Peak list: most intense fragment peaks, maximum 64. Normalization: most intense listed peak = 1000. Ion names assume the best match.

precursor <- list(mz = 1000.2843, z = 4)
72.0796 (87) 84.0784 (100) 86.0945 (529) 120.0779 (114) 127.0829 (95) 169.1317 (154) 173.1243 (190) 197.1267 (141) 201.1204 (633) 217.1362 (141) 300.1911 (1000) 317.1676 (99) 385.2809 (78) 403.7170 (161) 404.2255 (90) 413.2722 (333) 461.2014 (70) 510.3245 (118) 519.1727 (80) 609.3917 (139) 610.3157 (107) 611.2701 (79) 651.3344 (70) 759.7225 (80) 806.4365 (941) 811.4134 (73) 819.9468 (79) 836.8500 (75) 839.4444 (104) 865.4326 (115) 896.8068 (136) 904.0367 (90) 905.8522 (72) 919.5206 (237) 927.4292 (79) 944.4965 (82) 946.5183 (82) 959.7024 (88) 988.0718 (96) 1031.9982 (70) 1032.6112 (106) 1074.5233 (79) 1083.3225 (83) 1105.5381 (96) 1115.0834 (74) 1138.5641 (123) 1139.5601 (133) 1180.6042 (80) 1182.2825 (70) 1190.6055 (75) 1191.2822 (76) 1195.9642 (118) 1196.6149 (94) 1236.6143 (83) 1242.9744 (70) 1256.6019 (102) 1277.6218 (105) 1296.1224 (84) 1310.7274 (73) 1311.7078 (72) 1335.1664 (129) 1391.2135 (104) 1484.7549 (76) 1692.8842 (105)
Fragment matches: Imm-V (72.0796), Imm-L/I (86.0945), Imm-F (120.0779), int. PV-CO (169.1317), a2 (173.1243), int. PV (197.1267), b2 (201.1204), b3 (300.1911), a4 (385.2809), y8++ (403.7170), b4 (413.2722), b5 (510.3245), b6 (609.3917), y6 (610.3157), y8 (806.4365), b26+++ (896.8068), y9 (919.5206), y10 (1032.6112), y30+++ (1074.5233), b22++ (1115.0834), y34+++ (1195.9642), y12 (1310.7274)
Possible peptides:
1. SLVLPVPAFNVINGGSHAGNK(carb)LAMQEFMILPVGASTFK	25%

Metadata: The sample originates from Morus alba. Morus alba cell suspension cultures were elicited with methyl-beta-cyclodextrin plus methyl jasmonate to study stilbene biosynthesis. Elicited and control cultures were sampled over a time course, and label-free proteomics was run at 24, 48 and 72 hours alongside RNA-seq used to reannotate the genome. Conditions of this sample: material: suspension culture cells; extract: total protein, phenol extraction, tryptic digest. The enzyme used for digestion was trypsin. These are CID spectra acquired on 6550 iFunnel Q-TOF LC/MS.